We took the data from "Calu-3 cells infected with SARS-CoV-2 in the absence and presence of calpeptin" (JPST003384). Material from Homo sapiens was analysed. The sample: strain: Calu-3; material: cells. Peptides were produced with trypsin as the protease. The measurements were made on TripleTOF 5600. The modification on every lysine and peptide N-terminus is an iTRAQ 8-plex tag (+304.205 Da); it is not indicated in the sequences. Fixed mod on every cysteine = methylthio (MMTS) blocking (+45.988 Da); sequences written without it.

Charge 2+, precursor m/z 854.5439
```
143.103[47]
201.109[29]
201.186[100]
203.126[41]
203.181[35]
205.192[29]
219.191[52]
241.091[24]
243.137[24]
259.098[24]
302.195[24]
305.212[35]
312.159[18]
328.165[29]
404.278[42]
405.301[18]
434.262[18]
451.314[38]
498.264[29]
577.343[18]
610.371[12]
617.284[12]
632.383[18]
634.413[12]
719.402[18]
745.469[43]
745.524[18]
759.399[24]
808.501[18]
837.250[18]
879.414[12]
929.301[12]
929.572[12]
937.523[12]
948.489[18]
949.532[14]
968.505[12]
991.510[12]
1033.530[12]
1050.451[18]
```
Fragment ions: [(451.31, "y(1) +K"), (404.28, "b(1) +V"), (632.38, "b(3) +LD"), (745.47, "b(4) +I"), (305.21, "cleaved tag")]
Best match: VLDIIATINK (90%)
Modifications: only the fixed ones | Intensity explained: 18% | Protein match: Beta-hexosaminidase subunit beta (HEXB, P07686) | Measured neutral mass: 1707.073 Da